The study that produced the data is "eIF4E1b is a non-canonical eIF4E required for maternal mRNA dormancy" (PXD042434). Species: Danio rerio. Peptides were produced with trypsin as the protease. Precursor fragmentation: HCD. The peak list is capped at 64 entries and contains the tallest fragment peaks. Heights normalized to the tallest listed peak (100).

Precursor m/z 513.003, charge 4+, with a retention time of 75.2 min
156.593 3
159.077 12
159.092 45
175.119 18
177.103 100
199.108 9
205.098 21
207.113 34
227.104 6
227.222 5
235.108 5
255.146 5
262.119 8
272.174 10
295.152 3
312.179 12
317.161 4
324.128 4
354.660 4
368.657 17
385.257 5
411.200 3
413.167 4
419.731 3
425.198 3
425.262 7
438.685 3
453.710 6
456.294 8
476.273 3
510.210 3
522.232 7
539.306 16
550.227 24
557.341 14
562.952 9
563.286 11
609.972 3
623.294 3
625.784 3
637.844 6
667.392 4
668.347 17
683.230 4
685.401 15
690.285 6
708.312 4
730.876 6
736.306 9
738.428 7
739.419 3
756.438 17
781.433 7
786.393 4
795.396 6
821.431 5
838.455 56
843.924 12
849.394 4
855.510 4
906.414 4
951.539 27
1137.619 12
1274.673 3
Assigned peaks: 156.59: y2^2 | 159.08: int. GT | 159.09: imm(W) | 175.12: y1 | 177.10: a2 | 199.11: int. TP | 205.10: b2 | 227.10: int. PE | 262.12: b3 | 295.15: y2-17 | 312.18: y2 | 413.17: int. PEGE | 419.73: y7^2 | 425.26: y3 | 476.27: y8^2 | 510.21: int. GEHW | 539.31: y4 | 550.23: int. PEGEH | 562.95: y14^3 | 563.29: y14^3 13C | 625.78: b12-18^2 | 637.84: y10^2 | 668.35: y5 | 730.88: y12^2 | 736.31: int. PEGEHW | 781.43: y6 | 786.39: y13-18^2 | 795.40: y13^2 | 821.43: y7-17 | 838.46: y7 | 843.92: y14^2 | 951.54: y8 | 1137.62: y9 | 1274.67: y10
Peptide: GFGTPEGEHWLGLENIHR, probability 99%
Formula: C92H133N27O27
Theoretical neutral mass: 2047.9864 Da
Cleavages seen: 15 of 17
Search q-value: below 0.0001
Protein: Microfibril-associated glycoprotein 4-like (LOC100334800, A0A2R8PYX8)
Residues: 95-112
Organism: Danio rerio
Stretches of unproven order: G1-F2, G7-E8